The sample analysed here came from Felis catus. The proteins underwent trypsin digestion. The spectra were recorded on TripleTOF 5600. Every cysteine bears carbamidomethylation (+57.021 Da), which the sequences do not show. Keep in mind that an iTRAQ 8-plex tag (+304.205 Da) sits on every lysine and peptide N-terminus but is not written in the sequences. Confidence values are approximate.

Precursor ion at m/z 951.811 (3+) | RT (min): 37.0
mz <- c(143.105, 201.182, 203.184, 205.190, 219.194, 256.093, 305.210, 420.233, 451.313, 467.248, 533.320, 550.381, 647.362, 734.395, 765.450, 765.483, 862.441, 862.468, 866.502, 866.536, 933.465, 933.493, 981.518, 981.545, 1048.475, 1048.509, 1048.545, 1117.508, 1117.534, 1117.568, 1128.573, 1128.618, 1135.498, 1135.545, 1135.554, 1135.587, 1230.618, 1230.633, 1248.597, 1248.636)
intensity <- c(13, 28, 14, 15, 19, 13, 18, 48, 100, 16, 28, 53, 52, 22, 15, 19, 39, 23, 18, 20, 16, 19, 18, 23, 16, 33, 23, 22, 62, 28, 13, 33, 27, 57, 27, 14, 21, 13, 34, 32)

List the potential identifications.
1) DLNSQADSLMTSSAFDTSQVK | very high

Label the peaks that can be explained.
{"intact tag": 305.21, "b1": 420.23, "y1": 451.31, "b2": 533.32, "y2": 550.38, "b3": 647.36, "b4": 734.40, "y4": 765.48, "b5": 862.47, "y5": 866.54, "b6": 933.49, "y6": 981.55, "b7": 1048.51, "b8-18": 1117.53, "y7": 1128.62, "b8": 1135.55, "b9-18": 1230.63, "b9": 1248.64}

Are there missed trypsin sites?
No missed cleavages.

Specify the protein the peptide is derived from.
Spectrin alpha, non-erythrocytic 1 (SPTAN1, A0ABI8AFI9), residues 1721 to 1741.

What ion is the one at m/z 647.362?
The peak at m/z 647.362 belongs to b3, i.e. the first 3 residues (DLN), charge 1+.

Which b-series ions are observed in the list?
b1, b2, b3, b4, b5, b6, b7, b8 and b9.